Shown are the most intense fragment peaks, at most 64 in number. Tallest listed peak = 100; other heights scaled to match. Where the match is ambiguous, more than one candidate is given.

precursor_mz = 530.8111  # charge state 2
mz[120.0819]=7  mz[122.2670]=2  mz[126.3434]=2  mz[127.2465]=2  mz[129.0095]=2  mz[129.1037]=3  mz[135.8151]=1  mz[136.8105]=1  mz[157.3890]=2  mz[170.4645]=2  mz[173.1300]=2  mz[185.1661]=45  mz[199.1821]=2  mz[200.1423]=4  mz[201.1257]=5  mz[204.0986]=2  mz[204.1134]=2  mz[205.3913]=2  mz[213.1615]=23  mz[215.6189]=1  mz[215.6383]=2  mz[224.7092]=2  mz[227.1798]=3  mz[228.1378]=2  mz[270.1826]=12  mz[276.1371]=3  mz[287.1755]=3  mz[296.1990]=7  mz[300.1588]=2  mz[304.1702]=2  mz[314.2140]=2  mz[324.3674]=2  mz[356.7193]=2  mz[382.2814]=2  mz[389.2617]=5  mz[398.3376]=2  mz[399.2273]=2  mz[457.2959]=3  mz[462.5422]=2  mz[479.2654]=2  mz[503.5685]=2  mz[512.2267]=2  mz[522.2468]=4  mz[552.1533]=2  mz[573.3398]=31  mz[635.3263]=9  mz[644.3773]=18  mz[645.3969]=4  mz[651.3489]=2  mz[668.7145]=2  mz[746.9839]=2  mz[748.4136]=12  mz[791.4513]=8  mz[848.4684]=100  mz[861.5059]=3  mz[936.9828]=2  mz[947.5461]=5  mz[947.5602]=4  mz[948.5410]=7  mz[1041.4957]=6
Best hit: LVGFAPLTSR - 99%
Formula: C49H81N13O13
Bond coverage: 5 of 9
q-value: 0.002
Source protein: Tubulin beta chain (Btub, D9YM19)
Peaks accounted for: immonium F (120.0819), a2 (185.1661), b2 (213.1615), b3 (270.1826), GFA internal (276.1371), y5++ (287.1755), VGF internal (304.1702), PLTS internal (399.2273), y5 (573.3398), y6 (644.3773), y7 (791.4513), y8 (848.4684), y9 (947.5461)

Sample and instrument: Organism: Diplonema papillatum. Conditions of this sample: strain: ATCC 50162; material: cells; medium: ocean salt medium with 1% horse serum and 0.04% yeast extract; time: late exponential phase. Enzyme used for proteolysis: trypsin. The instrument used was LTQ Orbitrap Elite. Fragments with a clear isotope pattern were recalculated as singly charged ions.